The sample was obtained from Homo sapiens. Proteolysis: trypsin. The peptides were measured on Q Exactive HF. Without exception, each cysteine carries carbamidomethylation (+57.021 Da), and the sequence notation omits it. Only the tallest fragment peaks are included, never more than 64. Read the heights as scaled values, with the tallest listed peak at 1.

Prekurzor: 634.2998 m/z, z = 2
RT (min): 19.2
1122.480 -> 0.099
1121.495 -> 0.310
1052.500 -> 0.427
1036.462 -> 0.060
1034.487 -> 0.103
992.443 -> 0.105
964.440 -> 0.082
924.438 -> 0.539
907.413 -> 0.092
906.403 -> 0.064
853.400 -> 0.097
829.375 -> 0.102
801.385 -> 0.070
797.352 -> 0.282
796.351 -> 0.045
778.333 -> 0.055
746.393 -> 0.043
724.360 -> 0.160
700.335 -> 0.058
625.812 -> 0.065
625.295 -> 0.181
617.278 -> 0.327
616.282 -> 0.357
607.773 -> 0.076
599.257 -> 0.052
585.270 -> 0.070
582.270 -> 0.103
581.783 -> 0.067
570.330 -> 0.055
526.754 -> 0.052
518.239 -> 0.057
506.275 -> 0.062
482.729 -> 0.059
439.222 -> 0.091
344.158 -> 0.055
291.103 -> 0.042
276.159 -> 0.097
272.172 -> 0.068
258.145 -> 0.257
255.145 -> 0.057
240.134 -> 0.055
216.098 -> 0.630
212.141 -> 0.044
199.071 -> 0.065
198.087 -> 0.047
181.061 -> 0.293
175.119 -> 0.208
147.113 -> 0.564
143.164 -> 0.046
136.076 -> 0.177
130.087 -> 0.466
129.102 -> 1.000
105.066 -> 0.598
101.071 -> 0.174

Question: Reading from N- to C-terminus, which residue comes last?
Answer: Lysine, K.

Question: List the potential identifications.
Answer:
#1 SQQAEREYEK, probability 99%

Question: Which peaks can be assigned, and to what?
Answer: y1-H2O at 129.102, b2 at 216.098, y1 at 147.113, y7 at 924.438, y1-NH3 at 130.087, y8 at 1052.500, b9 at 1121.495, y2-H2O at 258.145, precursor-H2O++ at 625.295, imm Y at 136.076, imm Q at 101.071, y5 at 724.360, b8 at 992.443, y9-NH3++ at 582.270, y8-H2O at 1034.487, b7 at 829.375, y2 at 276.159, y6 at 853.400, y7-NH3 at 907.413, y3 at 439.222, a7 at 801.385, y9-H2O++ at 581.783, b2-NH3 at 199.071, b6 at 700.335, y8-NH3++ at 518.239, b3 at 344.158, y8++ at 526.754, b2-H2O at 198.087

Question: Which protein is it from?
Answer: Plexin-B2 (PLXNB2, O15031), residues 1224 to 1233.

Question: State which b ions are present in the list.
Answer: b2, b3, b6, b7, b8 and b9.

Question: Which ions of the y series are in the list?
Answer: y1, y2, y3, y5, y6, y7 and y8.

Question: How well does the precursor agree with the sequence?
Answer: Taking 634.2993 as the calculated m/z, the error equals +0.8 ppm.